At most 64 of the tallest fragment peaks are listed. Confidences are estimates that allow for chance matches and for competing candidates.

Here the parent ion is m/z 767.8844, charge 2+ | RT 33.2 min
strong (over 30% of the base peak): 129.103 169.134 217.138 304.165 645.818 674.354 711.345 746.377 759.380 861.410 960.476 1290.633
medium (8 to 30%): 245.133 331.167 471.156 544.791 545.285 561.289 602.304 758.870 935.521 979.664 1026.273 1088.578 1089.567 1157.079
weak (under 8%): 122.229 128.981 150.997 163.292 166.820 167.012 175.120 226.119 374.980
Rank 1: LMSDKVDANKEER
Confidence: 0.99
Mods: none | Formula: C62H107N19O24S | Calculated mass: 1533.7457 Da | Error: +5.6 ppm | Share of listed intensity explained: 75% | Bond coverage: 9 of 12 | Measured neutral mass: 1533.754 Da | Order not fixed by the main ion series: A8-E11
Explained peaks: 175.120 is y(1), 217.138 is a(2), 245.133 is b(2), 304.165 is y(2), 544.791 is y(9)²⁺, 602.304 is y(10)²⁺, 645.818 is y(11)²⁺, 674.354 is b(6), 711.345 is y(12)²⁺, 746.377 is y(6), 758.870 is precursor-H2O²⁺, 759.380 is precursor-NH3²⁺, 861.410 is y(7), 960.476 is y(8), 1088.578 is y(9), 1290.633 is y(11)

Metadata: The sample was sourced from Homo sapiens. Frag. method: HCD.